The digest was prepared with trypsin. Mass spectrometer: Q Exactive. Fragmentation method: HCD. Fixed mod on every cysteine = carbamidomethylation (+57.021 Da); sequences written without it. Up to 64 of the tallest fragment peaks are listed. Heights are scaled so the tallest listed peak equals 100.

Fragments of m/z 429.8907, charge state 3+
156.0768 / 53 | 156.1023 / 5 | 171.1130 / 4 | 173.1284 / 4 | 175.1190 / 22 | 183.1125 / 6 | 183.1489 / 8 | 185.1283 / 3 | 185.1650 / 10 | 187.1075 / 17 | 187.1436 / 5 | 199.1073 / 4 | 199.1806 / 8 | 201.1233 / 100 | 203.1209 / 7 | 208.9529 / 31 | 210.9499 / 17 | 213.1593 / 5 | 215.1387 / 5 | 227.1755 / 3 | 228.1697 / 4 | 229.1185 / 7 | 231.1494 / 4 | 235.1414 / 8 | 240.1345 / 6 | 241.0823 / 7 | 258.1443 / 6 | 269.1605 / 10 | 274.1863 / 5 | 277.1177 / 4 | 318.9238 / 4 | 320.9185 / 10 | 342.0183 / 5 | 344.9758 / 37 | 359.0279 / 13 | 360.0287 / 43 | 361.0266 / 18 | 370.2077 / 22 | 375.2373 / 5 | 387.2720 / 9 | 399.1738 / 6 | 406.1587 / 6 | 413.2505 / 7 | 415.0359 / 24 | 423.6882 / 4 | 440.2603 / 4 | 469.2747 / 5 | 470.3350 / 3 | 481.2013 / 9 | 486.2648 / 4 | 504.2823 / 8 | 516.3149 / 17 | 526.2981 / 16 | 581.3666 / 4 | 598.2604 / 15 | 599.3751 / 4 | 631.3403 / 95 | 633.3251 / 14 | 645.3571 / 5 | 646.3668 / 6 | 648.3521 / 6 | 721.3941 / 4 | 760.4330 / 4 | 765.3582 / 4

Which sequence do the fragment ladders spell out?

For precursor m/z 429.8907 and charge 3+: neutral mass 1286.650 Da.

The y-ion series, read from the C-terminus, with a start of 19.018 (water plus a proton):
y1 156.0768: +137.0590 = H
y2 269.1605: +113.0837 = L/I
y3 370.2077: +101.0472 = T
y4 469.2747: +99.0670 = V
y5 526.2981: +57.0234 = G
Subtracting the last y ion from MH+: 761.36 = a gap, not read here

b series read N-terminus first; origin at a proton (1.007):
b2 228.1697: +227.1624 = possibly K + V
b3 375.2373: +147.0676 = F
b4 504.2823: +129.0450 = E
b5 633.3251: +129.0428 = E

The complement of y 526.2981 lies 129.04 from b 633.3251: E

What the steps support is <227.1624>FEEEGVTLH; they leave the rest open. L = Leu or Ile.

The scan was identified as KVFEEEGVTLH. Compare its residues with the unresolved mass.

Gap 227.1624 -> KV (227.163)
Peptide mass: 1286.651 Da (calculated).

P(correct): 99%
Peak identities: 156.0768 y1 +H | 269.1605 y2 +L | 370.2077 y3 +T | 469.2747 y4 +V | 235.1414 y4^2 | 526.2981 y5 +G | 228.1697 b2 +KV | 375.2373 b3 +F | 504.2823 b4 +E | 633.3251 b5 +E | 486.2648 b4-H2O